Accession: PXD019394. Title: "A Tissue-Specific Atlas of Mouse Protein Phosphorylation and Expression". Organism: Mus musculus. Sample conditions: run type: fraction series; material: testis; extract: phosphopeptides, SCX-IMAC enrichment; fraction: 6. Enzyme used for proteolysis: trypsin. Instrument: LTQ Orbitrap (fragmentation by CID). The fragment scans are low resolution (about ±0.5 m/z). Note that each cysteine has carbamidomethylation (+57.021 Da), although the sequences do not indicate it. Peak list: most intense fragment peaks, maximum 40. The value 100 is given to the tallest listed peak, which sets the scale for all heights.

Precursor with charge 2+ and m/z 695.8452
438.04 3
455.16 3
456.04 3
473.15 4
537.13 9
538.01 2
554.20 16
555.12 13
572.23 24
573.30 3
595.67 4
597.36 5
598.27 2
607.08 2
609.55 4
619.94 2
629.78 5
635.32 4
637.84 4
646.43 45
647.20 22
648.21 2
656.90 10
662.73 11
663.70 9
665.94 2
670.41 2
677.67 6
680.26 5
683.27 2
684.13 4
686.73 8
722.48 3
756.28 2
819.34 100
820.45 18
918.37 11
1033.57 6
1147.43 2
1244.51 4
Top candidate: ATANDVPSPYEVK (confidence 99%)
Mass error: -1.3 ppm; Share of listed intensity explained: 51%; Protein's organism: Mus musculus; Precursor neutral mass: 1389.676 Da; Peptide ends: one end was not made by the enzyme
Peaks accounted for: 819.34 -> y7; 572.23 -> b6; 820.45 -> y7 iso1; 554.20 -> b6-H2O; 918.37 -> y8; 1033.57 -> y9; 635.32 -> y5; 1244.51 -> b12; 473.15 -> b5; 455.16 -> b5-H2O; 573.30 -> b6 iso1; 756.28 -> b8; 1147.43 -> y10